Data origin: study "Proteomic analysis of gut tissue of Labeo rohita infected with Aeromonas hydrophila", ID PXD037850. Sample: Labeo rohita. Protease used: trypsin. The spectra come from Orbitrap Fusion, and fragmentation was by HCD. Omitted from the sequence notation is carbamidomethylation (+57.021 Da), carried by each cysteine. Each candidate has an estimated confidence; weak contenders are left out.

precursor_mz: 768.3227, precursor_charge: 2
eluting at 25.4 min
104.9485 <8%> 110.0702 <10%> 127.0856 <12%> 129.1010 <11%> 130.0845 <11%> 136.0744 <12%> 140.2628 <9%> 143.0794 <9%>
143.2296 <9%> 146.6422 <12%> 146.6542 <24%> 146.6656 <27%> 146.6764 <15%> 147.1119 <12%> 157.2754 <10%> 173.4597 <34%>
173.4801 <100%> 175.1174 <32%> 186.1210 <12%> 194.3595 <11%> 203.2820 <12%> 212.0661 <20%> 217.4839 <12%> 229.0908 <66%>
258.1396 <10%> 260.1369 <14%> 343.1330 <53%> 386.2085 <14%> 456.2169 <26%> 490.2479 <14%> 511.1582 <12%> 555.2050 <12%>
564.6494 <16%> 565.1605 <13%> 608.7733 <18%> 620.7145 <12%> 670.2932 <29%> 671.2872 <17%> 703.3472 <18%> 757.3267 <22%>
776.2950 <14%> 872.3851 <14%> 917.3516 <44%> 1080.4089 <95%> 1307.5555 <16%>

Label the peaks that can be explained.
{"immonium H": 110.0702, "y1-H2O": 129.1010, "y1-NH3": 130.0845, "immonium Y": 136.0744, "y1": 147.1119, "b2-NH3": 212.0661, "b2": 229.0908, "y2-H2O": 258.1396, "b3": 343.1330, "b4": 456.2169, "y5": 670.2932, "y6": 757.3267, "y7": 917.3516, "y8": 1080.4089, "y10": 1307.5555}

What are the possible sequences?
NNNIYCSPCHEK
Estimated confidence: 0.99

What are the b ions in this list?
b2, b3 and b4.